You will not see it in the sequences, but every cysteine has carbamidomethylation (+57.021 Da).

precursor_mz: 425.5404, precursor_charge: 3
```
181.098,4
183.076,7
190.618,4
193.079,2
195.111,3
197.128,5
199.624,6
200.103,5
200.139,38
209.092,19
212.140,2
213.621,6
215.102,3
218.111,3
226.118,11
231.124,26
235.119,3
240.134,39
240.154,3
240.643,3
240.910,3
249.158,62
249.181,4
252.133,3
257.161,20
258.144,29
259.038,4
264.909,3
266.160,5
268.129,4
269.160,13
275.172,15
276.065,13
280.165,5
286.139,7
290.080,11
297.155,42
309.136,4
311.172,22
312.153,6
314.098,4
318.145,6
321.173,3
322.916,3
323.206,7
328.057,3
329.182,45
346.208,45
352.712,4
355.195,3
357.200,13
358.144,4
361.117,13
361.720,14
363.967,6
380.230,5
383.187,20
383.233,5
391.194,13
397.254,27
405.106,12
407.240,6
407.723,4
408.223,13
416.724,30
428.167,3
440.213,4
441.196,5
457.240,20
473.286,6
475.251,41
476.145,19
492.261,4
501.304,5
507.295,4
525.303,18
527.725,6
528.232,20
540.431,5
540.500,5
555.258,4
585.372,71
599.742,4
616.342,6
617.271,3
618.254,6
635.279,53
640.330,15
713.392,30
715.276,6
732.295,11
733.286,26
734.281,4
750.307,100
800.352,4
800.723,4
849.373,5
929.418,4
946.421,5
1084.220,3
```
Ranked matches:
1. AKEPVDCEAQK	99%
Modified residues: only the fixed ones; Calculated mass: 1273.5973 Da; Precursor error: +1.7 ppm; Share of listed intensity explained: 49%; Cleavages seen: 8 of 10; Source protein: Calsyntenin-3 (CLSTN3, Q9BQT9); Location: 93-103; Measured neutral mass: 1273.599 Da
Assigned peaks: y2+ 275.172 | y3+ 346.208 | y4+ 475.251 | y5+ 635.279 | y5++ 318.145 | y6+ 750.307 | y7+ 849.373 | y8+ 946.421 | b2+ 200.139 | b3+ 329.182 | b4++ 213.621 | b5+ 525.303 | b6+ 640.330 | y2-H2O+ 257.161 | y2-NH3+ 258.144 | y4-H2O+ 457.240 | y5-H2O+ 617.271 | y5-NH3+ 618.254 | y5-H2O++ 309.136 | y6-H2O+ 732.295 | y6-NH3+ 733.286 | b3-H2O+ 311.172 | b3-NH3+ 312.153 | b4-H2O+ 408.223 | b5-H2O+ 507.295 | int PV 197.128 | int AQ 200.103 | int VD 215.102 | int DC 276.065 | int CE 290.080 | int KEP 355.195 | int CEA 361.117 | int DCE 405.106 | int EPVD 441.196 | int DCEA 476.145

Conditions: Taxonomy: Homo sapiens. Experimental condition: material: exosomes (extracellular vesicles) from AML blasts; clinical group: acute myeloid leukemia; method: LC-MS/MS, Q Exactive. Digest: trypsin. Method used for fragmentation: HCD.